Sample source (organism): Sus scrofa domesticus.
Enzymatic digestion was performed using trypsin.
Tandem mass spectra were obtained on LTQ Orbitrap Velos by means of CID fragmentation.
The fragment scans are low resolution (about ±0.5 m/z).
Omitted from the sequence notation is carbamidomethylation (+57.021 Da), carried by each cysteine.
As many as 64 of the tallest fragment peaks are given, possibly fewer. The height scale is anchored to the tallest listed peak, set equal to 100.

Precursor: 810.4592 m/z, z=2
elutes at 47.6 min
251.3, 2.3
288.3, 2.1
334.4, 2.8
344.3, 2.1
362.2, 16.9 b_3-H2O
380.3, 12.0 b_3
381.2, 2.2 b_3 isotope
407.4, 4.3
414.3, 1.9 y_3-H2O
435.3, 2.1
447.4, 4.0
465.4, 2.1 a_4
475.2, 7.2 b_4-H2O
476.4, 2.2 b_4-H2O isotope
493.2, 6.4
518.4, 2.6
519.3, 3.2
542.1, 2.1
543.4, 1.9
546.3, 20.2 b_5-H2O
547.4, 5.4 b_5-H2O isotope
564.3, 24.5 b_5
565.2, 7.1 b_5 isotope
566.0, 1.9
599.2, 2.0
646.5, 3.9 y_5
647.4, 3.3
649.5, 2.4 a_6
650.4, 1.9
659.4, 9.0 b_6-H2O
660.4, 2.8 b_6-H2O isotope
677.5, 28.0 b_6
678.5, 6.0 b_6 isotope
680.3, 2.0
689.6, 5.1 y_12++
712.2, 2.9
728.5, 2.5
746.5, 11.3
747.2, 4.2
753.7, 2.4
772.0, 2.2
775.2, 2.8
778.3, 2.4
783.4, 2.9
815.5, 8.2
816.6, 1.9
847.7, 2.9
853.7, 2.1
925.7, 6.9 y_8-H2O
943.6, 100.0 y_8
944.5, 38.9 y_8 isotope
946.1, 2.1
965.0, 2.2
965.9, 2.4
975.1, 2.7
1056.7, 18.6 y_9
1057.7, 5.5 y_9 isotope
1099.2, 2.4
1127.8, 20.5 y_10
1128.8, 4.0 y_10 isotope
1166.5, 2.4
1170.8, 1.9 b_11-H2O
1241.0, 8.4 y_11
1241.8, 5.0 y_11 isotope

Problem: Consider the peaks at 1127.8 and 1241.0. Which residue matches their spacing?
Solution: Observed 113.2, residue mass 113.1, matched to leucine or isoleucine (L/I).

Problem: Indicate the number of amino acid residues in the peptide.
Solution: Peptide length = 14 residues.

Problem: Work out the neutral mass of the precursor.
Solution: With 1.00728 as the proton mass, (m/z − 1.00728) × 2 = 1618.904 Da.

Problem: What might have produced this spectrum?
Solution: ELHLAIPAEITREK (confidence 99%)